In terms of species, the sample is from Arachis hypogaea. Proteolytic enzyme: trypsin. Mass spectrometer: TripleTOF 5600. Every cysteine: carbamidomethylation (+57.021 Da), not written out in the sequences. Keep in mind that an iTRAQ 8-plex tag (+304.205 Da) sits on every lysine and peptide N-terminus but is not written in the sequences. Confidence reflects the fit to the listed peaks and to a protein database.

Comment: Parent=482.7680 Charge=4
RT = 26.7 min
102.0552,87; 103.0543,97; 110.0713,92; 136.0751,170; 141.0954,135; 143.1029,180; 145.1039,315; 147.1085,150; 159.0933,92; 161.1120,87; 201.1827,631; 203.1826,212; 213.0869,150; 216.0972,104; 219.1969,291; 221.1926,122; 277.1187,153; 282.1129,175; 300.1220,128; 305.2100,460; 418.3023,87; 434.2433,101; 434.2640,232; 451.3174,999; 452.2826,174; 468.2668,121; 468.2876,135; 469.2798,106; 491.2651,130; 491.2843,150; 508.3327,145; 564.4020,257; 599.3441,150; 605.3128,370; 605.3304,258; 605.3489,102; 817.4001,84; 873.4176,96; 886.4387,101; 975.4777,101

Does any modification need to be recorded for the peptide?
Modifications to report: none.

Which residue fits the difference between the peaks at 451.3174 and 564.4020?
The residue mass of leucine or isoleucine (L/I) is 113.0841, which matches the gap of 113.0846.

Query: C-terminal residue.
Lysine, K.

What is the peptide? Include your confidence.
EGNPDSAFEILK - almost certain

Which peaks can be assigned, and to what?
- immonium E, 102.0552
- intact tag, 305.2100
- y1, 451.3174
- b2, 491.2843
- y2, 564.4020
- b3, 605.3128
- y8-17^2+, 605.3304
- b5, 817.4001
- b7, 975.4777

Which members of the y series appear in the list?
y1 and y2.